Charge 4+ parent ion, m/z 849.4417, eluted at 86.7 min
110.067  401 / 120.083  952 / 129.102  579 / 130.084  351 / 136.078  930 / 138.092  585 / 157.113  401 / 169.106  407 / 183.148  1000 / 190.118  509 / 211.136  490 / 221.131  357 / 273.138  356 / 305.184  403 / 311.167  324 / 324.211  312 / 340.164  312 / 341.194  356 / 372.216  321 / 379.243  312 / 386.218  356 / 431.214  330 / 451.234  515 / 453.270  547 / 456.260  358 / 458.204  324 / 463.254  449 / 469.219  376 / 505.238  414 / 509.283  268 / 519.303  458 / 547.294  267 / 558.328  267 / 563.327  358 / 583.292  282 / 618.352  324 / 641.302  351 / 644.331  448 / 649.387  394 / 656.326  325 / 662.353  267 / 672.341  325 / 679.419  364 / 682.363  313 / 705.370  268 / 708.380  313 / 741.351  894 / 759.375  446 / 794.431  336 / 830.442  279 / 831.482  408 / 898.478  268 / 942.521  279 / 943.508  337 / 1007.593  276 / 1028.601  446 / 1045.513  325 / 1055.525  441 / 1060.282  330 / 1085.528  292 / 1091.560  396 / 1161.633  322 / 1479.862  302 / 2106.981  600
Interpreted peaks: 305.184 (y3), 463.254 (y5), 705.370 (y7), 1028.601 (y10), 458.204 (b4), 672.341 (b6), 759.375 (b7), 2106.981 (b19), 129.102 (y1-H2O), 558.328 (y6-H2O), 741.351 (b7-H2O), 1045.513 (b19-NH3²⁺), 453.270 (internal PILE), 120.083 (F immonium), 136.078 (Y immonium)
What it could be:
  RGEDTISVTGNVLRDYNTDLFPILELGTSAK 90%
PTMs: none; Elemental formula: C148H240N40O51; Mass error: -1.2 ppm; Intensity explained: 30%; Bonds covered: 8 of 30; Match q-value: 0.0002; Protein match: Isocitrate dehydrogenase [NADP] (icd, P50216); Residues: 530-560; Taxon: Corynebacterium glutamicum; Measured neutral mass: 3393.738 Da; Order not shown by the fragments: R1-D4, T5-I6, V8-D19, L20-F21, P22-L24, E25-L26, G27-T28, S29-K31

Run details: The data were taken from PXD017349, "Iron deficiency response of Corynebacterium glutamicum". Sample origin: Corynebacterium glutamicum ATCC 13032. Experimental condition: strain: ATCC 13032; genotype: wild type; material: cells; medium: glucose minimal medium; time: late exponential phase; treatment: regular iron; dose: 36 µM iron. Digestion was done with trypsin. Instrument | TripleTOF 6600.